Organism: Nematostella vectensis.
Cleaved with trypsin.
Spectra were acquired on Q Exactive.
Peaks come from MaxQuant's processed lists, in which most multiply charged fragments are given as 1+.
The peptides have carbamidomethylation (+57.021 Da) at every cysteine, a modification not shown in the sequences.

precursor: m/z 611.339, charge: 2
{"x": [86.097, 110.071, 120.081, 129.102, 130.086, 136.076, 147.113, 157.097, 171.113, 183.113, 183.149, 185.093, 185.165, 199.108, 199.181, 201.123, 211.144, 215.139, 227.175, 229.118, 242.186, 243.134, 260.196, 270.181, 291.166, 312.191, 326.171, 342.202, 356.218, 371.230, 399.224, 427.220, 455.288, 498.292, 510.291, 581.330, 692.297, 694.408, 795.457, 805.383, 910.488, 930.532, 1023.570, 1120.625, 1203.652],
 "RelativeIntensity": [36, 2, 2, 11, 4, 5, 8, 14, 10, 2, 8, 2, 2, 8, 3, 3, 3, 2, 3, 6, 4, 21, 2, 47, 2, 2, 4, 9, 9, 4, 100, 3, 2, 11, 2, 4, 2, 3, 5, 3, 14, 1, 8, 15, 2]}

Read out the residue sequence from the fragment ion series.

Precursor m/z 611.339, charge 2+, neutral mass 1220.663 Da.

y ladder, read from the C-terminal end, beginning with water plus a proton (19.018):
y1 147.113: +128.095 = K
y2 260.196: +113.083 = L/I
y4 510.291: +250.095 = a gap consistent with S + Y
y5 581.330: +71.039 = A
y6 694.408: +113.078 = L/I
y7 795.457: +101.049 = T
y8 910.488: +115.031 = D
y9 1023.570: +113.082 = L/I
y10 1120.625: +97.055 = P
Last y ion to MH+: 101.05 = T

b ions, from the N-terminus, starting at a proton (1.007):
b2 199.108: +198.101 = a gap consistent with P + T
b3 312.191: +113.083 = L/I
b4 427.220: +115.029 = D

Sequence with mass gaps: TPLDTLA(250.095 Da)LK. Mass does not tell L from I, so L stands for either.

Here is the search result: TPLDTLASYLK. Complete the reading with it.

250.095 = SY (calculated 250.095)
The peptide's calculated mass is 1220.665 Da.

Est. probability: 99%
Fragment assignments:
immonium L/I: 86.097
y1-18: 129.102
y1-17: 130.086
immonium Y: 136.076
y1: 147.113
a2: 171.113
b2: 199.108
y2-18: 242.186
y2: 260.196
y5^2+: 291.166
b3: 312.191
internal-PLD: 326.171
a4: 399.224
b4: 427.220
y4: 510.291
y5: 581.330
y6: 694.408
y7: 795.457
y8: 910.488
y9: 1023.570
y10: 1120.625